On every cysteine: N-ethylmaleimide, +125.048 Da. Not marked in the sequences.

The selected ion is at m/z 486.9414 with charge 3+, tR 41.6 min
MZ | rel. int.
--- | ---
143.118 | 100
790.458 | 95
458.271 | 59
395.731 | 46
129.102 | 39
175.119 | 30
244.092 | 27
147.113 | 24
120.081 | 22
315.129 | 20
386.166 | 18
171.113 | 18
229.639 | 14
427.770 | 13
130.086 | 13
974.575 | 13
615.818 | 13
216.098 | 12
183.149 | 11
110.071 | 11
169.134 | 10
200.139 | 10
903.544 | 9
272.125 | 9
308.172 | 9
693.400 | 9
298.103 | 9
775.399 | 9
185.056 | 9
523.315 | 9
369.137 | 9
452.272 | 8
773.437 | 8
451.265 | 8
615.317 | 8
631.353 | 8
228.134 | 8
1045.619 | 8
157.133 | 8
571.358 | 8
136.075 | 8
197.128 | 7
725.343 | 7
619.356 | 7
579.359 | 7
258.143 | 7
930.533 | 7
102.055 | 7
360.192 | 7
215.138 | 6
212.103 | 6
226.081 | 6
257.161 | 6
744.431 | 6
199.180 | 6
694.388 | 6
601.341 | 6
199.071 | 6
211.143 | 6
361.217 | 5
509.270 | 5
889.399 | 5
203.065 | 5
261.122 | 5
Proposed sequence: GLNEAAIPNKYLR - 0.99
Modifications: none
Precursor error: +2.3 ppm
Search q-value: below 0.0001
From protein: Myomesin-1 (Myom1, A0A8I6GBP8)
Organism: Rattus norvegicus
Stretches of unproven order: G1-L2, N3-E4, Y11-L12
What each peak is:
- 102.055: E immonium
- 136.075: Y immonium
- 143.118: a2
- 171.113: b2
- 175.119: y1
- 183.149: internal IP-CO
- 200.139: internal LN-CO
- 211.143: internal IP
- 212.103: internal PN
- 216.098: internal NE-CO
- 226.081: internal NE-H2O
- 228.134: internal LN
- 244.092: internal NE
- 257.161: a3
- 272.125: internal EAA
- 315.129: internal NEA
- 386.166: internal NEAA
- 395.731: y6 2+
- 451.265: y3
- 452.272: y7 2+
- 523.315: y9 2+
- 579.359: y4
- 693.400: y5
- 773.437: y6-NH3
- 790.458: y6
- 903.544: y7
- 974.575: y8
- 1045.619: y9
Likely co-fragmented peptide: DDNGKPYVLPSVR, charge 3, m/z 487.26; its peaks: y3 361.217, y4 458.271, y5 571.358, b8 889.399, y8 930.533

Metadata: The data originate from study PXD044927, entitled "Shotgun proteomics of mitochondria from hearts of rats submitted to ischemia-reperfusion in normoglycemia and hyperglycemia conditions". Sample source (organism): Rattus norvegicus. Mitochondria isolated from perfused hearts; proteins briefly run into SDS-PAGE, single band excised, trypsin digested; label-free LC-MS/MS on Q Exactive HF. Sample details: material: cardiac mitochondria; treatment: ex vivo ischemia-reperfusion; medium: hyperglycemic Krebs-Henseleit buffer. Digestion enzyme: trypsin. The instrument in this experiment was Q Exactive HF.